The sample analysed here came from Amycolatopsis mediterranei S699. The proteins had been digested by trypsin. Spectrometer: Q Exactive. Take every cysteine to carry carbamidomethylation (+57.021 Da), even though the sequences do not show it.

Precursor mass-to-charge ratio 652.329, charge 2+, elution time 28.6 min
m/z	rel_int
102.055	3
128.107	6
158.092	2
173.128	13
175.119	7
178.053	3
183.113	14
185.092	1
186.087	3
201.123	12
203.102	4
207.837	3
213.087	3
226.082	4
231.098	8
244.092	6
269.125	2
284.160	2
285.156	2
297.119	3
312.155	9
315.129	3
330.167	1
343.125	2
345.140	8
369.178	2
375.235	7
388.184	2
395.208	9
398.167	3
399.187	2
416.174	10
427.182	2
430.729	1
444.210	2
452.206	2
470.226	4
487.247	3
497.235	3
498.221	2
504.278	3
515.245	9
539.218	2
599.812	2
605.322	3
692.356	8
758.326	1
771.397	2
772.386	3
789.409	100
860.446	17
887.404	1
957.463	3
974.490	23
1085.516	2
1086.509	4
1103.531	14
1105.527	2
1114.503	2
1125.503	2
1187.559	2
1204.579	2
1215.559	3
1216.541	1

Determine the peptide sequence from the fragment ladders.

The precursor, m/z 652.329 with charge state 2+, has neutral mass 1302.643 Da.

y series, C-terminal residue first, counted from water plus a proton (19.018):
y1 175.119: +156.101 = R
y3 375.235: +200.116 = maybe L/I + S, or T + V; order not shown
y4 504.278: +129.043 = E
y5 605.322: +101.044 = T
y6 692.356: +87.034 = S
y7 789.409: +97.053 = P
y8 860.446: +71.037 = A
y9 974.490: +114.044 = N
y10 1103.531: +129.041 = E
y11 1204.579: +101.048 = T
The last y ion falls 99.07 short of MH+, which corresponds to V

In the b series, reading runs from the N-terminus and begins at a proton (1.007):
b2 201.123: +200.116 = maybe L/I + S, or T + V; order not shown
b3 330.167: +129.044 = E
b4 444.210: +114.043 = N
b5 515.245: +71.035 = A

What the steps support is VTENAPSTE(200.116 Da)R; they leave the rest open.

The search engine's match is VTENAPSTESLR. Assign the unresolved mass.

200.116: SL, 200.116 by calculation
Peptide mass: 1302.642 Da (calculated).

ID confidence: 99%
Marked peaks:
175.119,y1
375.235,y3
504.278,y4
605.322,y5
692.356,y6
789.409,y7
395.208,y7(2+)
860.446,y8
430.729,y8(2+)
974.490,y9
1103.531,y10
1204.579,y11
201.123,b2
330.167,b3
444.210,b4
515.245,b5
158.092,y1-17
487.247,y4-17
771.397,y7-18
772.386,y7-17
957.463,y9-17
1085.516,y10-18
1086.509,y10-17
1187.559,y11-17
183.113,b2-18
312.155,b3-18
427.182,b4-17
497.235,b5-18
498.221,b5-17
173.128,a2
185.092,int PS
186.087,int NA
203.102,int TE-28
213.087,int TE-18
226.082,int EN-18
231.098,int TE
244.092,int EN
297.119,int ENA-18
315.129,int ENA
345.140,int TEN
416.174,int TENA
102.055,immonium E